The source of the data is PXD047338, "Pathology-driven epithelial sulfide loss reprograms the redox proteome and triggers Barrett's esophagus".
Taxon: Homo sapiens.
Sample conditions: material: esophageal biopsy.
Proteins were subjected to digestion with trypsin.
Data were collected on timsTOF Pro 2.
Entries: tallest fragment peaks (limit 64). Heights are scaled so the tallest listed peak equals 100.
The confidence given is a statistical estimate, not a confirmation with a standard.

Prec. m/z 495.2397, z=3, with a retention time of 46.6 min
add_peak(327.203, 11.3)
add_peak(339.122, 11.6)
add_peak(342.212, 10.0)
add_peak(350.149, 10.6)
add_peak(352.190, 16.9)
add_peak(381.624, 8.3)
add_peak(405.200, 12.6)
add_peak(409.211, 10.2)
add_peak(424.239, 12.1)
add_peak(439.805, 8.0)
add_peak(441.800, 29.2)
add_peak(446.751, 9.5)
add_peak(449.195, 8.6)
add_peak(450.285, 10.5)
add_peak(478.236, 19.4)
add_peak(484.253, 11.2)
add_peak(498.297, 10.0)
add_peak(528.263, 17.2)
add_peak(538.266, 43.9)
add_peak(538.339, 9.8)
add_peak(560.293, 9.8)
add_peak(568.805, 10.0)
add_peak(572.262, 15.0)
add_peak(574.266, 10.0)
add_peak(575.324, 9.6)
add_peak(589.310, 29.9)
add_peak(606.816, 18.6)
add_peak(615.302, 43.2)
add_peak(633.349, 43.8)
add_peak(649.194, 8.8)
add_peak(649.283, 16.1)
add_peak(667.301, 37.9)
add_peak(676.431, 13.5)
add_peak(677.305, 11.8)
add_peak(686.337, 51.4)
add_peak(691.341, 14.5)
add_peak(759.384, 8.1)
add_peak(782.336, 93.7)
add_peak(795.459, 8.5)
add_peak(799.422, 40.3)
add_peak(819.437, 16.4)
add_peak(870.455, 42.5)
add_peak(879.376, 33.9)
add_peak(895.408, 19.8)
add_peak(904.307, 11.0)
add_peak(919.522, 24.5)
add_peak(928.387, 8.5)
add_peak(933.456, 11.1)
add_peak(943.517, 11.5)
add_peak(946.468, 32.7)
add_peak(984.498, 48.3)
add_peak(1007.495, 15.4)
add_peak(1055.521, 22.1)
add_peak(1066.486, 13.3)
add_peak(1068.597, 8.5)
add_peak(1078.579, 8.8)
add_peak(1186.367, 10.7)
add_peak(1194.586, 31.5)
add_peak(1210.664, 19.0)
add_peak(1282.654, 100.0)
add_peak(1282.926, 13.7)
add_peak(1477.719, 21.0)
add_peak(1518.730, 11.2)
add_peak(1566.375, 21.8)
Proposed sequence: QLVHE(-18.01)LDEAEYR
Match probability: 40%
Precursor neutral mass: 1482.697 Da
Fragment annotation: 409.211: b7++, 538.266: y4, 572.262: y9++, 589.310: b5, 649.283: y5-H2O, 667.301: y5, 782.336: y6, 799.422: b7-H2O, 895.408: y7, 946.468: b8